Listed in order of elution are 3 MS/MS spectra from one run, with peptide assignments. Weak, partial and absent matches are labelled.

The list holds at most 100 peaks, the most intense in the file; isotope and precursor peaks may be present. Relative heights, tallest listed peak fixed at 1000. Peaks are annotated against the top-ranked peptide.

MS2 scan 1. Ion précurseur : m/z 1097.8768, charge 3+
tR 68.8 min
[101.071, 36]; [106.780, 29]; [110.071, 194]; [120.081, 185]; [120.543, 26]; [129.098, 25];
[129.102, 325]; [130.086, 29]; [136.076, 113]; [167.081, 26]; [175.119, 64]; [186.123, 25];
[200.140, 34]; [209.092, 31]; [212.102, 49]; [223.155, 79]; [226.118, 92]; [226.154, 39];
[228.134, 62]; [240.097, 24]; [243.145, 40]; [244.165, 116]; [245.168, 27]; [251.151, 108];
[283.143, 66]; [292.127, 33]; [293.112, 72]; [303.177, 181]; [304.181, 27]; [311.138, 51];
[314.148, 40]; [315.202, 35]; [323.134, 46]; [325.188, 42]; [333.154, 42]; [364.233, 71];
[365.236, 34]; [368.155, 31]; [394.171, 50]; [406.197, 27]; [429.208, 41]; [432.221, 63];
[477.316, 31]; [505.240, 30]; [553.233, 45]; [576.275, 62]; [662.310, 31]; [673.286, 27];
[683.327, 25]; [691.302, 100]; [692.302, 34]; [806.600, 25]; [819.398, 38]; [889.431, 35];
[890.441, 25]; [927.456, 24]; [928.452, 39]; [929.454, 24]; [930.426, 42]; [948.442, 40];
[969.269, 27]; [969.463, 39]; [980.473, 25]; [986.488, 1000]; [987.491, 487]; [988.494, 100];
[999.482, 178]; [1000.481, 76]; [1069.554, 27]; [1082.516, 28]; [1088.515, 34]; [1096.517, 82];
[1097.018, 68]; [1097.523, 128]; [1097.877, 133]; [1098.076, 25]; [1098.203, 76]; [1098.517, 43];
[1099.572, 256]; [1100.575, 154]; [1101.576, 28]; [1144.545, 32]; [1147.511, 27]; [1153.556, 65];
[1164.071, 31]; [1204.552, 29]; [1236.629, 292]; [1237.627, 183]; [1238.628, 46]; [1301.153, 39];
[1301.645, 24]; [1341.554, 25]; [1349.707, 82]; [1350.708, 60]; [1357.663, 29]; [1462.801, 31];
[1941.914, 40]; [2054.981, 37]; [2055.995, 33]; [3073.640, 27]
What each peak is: 175.119 y1+, 303.177 y2+, 432.221 y3+, 662.310 y5+, 889.431 y7+, 986.488 y8+, 1099.572 y9+, 1236.629 y10+, 1349.707 y11+, 1462.801 y12+, 429.208 b4+, 576.275 b5+, 691.302 b6+, 819.398 b7+, 948.442 b8+, 1204.552 b10+, 2054.981 b17+, 969.463 y8-NH3+, 673.286 b6-H2O+, 930.426 b8-H2O+, 1144.545 b19-NH3++, 200.140 int(NL-CO), 212.102 int(PN), 223.155 int(LH-CO), 228.134 int(NL), 243.145 int(NK), 251.151 int(LH), 283.143 int(FY-CO), 293.112 int(YE), 311.138 int(FY), 314.148 int(QNA), 325.188 int(LPN), 333.154 int(NAF), 364.233 int(ILH), 406.197 int(YEI), 477.316 int(ILHL), 505.240 int(DNKF), 101.071 Q immonium, 110.071 H immonium, 120.081 F immonium, 136.076 Y immonium, 304.181 y2+ isotope, 365.236 int(ILH) isotope, 692.302 b6+ isotope, 890.441 y7+ isotope, 987.491 y8+ isotope, 988.494 y8+ 2nd isotope, 1100.575 y9+ isotope, 1101.576 y9+ 2nd isotope, 1237.627 y10+ isotope, 1238.628 y10+ 2nd isotope, 1350.708 y11+ isotope, 2055.995 b17+ isotope
Assignment: ADNKFN[+0.9840]KEQQNAFYEILHLPNLTEEQR picked at isotope +1 (leaning); or ADNKFN[+0.9840]KEQQN[+0.9840]AFYEILHLPNLTEEQR (doubtful)
Precursor neutral mass: 3290.609 Da (M+1 peak)

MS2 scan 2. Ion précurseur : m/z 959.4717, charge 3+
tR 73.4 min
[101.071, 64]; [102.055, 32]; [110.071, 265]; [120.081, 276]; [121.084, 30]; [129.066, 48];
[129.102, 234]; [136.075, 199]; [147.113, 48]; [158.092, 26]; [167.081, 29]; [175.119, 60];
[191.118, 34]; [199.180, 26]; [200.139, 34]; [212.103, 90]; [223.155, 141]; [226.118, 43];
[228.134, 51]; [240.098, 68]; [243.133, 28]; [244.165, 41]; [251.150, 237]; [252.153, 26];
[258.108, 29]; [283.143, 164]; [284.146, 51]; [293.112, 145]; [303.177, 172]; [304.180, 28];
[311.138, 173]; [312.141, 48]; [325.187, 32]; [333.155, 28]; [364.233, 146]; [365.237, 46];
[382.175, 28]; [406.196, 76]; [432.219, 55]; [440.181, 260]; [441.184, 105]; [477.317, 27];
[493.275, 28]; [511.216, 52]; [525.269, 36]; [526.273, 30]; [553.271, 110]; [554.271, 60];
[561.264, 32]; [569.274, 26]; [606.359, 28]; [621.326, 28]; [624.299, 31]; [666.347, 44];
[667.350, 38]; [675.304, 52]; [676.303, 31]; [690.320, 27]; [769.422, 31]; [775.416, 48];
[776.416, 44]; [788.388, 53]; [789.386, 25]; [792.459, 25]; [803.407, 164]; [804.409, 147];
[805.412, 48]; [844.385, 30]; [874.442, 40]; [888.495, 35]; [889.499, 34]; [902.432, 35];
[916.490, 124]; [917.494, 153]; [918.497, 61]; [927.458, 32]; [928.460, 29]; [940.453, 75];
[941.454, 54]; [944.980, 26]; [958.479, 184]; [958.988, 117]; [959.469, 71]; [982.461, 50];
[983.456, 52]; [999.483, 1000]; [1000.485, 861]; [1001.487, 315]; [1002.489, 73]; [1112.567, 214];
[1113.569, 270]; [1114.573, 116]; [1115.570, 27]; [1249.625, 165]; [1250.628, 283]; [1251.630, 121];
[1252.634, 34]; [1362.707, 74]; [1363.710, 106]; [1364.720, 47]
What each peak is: 175.119 y1+, 303.177 y2+, 432.219 y3+, 561.264 y4+, 675.304 y5+, 788.388 y6+, 902.432 y7+, 999.483 y8+, 1112.567 y9+, 1249.625 y10+, 1362.707 y11+, 158.092 y1-NH3+, 982.461 y8-NH3+, 325.187 int(LPN), 333.155 int(NAF), 364.233 int(ILH), 382.175 int(AFY), 406.196 int(YEI), 440.181 int(FYE), 477.317 int(ILHL), 493.275 int(EILH), 511.216 int(AFYE), 101.071 Q immonium, 102.055 E immonium, 110.071 H immonium, 120.081 F immonium, 136.075 Y immonium, 121.084 F immonium isotope, 304.180 y2+ isotope, 365.237 int(ILH) isotope, 441.184 int(FYE) isotope, 676.303 y5+ isotope, 789.386 y6+ isotope, 983.456 y8-NH3+ isotope, 1000.485 y8+ isotope, 1001.487 y8+ 2nd isotope, 1002.489 y8+ 3rd isotope, 1113.569 y9+ isotope, 1114.573 y9+ 2nd isotope, 1115.570 y9+ 3rd isotope, 1250.628 y10+ isotope, 1251.630 y10+ 2nd isotope, 1252.634 y10+ 3rd isotope, 1363.710 y11+ isotope, 1364.720 y11+ 2nd isotope
Assignment: FN[+0.9840]KEQQNAFYEILHLPNLNEEQR picked at isotope +1 (tentative); or FNKEQQN[+0.9840]AFYEILHLPNLNEEQR picked at isotope +1 (doubtful)
Precursor neutral mass: 2875.393 Da (M+1 peak)

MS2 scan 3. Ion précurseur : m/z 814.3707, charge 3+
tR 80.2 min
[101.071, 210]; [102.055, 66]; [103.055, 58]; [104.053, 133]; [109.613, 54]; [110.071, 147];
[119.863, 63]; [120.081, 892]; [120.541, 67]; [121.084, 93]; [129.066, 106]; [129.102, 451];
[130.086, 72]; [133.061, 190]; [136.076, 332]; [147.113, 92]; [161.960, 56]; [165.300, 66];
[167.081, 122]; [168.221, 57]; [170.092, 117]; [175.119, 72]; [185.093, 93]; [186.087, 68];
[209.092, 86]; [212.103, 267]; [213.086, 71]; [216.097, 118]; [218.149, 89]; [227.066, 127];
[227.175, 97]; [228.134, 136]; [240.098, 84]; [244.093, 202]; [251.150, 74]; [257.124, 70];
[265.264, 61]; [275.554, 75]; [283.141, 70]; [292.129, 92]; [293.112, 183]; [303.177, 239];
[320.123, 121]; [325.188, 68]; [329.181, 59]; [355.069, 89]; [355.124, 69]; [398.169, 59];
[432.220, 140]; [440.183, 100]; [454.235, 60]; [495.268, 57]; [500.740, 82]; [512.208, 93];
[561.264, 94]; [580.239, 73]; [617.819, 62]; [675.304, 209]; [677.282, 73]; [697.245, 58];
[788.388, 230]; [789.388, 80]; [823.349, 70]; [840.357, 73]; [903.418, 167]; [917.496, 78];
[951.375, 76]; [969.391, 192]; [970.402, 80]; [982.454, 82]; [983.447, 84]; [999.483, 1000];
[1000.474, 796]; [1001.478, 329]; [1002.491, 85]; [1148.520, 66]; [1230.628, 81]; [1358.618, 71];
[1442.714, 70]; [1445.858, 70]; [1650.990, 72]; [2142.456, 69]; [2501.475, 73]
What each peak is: 175.119 y1+, 303.177 y2+, 432.220 y3+, 561.264 y4+, 675.304 y5+, 788.388 y6+, 903.418 y7+, 500.740 y8++, 1358.618 y11+, 244.093 b2+, 677.282 b6+, 840.357 b7+, 969.391 b8+, 982.454 y8-H2O+, 983.447 y8-NH3+, 227.066 b2-NH3+, 355.124 b3-NH3+, 512.208 b5-H2O+, 951.375 b8-H2O+, 216.097 a2+, 440.183 int(FYE), 101.071 Q immonium, 102.055 E immonium, 104.053 M immonium, 120.081 F immonium, 136.076 Y immonium, 121.084 F immonium isotope, 789.388 y6+ isotope, 970.402 b8+ isotope
Assignment: DQQSAFYEILNMPN[+0.9840]LNEEQR picked at isotope +1 (tentative); or DQQSAFYEILN[+0.9840]MPNLNEEQR picked at isotope +1 (doubtful); or DQQSAFYEILN[+0.9840]MPN[+0.9840]LNEEQR (doubtful)
Precursor neutral mass: 2440.090 Da (M+1 peak)

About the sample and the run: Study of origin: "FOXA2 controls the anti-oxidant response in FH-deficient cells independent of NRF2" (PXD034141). Biological source: Mus musculus. The sample: strain: Fh1fl/fl cell line; material: cells; genotype: wild type (Fh1 floxed); treatment: normal IgG pull-down; time: 48 hours culture; extract: RIME immunoprecipitation, on-bead tryptic digest. The protease used was trypsin. Fragmentation: HCD; instrument: Q Exactive HF.